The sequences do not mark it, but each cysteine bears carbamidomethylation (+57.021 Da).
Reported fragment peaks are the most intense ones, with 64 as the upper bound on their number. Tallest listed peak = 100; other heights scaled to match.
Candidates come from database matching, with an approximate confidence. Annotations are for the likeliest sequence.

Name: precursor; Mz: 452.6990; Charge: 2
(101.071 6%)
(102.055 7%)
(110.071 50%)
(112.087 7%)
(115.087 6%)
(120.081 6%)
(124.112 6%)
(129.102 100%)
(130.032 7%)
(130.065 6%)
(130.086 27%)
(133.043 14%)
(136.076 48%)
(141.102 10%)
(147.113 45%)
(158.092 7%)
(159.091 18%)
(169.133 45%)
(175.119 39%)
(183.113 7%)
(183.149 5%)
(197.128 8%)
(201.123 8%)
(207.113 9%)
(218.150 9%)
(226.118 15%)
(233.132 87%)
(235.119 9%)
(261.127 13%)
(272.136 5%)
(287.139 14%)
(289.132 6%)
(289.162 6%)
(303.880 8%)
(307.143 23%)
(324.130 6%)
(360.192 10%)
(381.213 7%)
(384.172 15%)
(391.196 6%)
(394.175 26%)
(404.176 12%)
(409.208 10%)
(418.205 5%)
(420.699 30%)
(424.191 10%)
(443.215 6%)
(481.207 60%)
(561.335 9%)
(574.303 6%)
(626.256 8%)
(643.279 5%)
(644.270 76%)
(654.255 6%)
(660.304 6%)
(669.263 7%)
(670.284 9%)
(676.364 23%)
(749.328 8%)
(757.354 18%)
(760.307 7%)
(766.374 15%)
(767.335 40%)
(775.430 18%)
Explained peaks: 147.113 = y1 +K, 307.143 = y2 +C, 394.175 = y3 +S, 481.207 = y4 +S, 644.270 = y5 +Y, 757.354 = y6 +L, 261.127 = b2 +M(+15.99)L, 424.191 = b3 +Y, 129.102 = y1-H2O, 130.086 = y1-NH3, 289.132 = y2-H2O, 626.256 = y5-H2O, 197.128 = b2-CH4SO, 360.192 = b3-CH4SO, 233.132 = a2, 420.699 = prec-CH4SO²⁺, 133.043 = Imm-C(cam), 136.076 = Imm-Y
Proposed peptides:
#1 M(+15.99)LYSSCK | high, 99%
Modifications: oxidation on M1
Chemical formula: C37H61N9O13S2
Cleavages seen: 6 of 6
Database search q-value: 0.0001
Measured neutral mass: 903.383 Da

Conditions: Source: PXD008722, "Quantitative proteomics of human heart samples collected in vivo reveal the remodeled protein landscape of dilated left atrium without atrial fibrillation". The sample material stems from Homo sapiens. Conditions of this sample: material: right atrium biopsy; clinical group: mitral valve regurgitation; fraction: 7. Peptides were produced with trypsin as the protease. Acquisition: HCD on Q Exactive.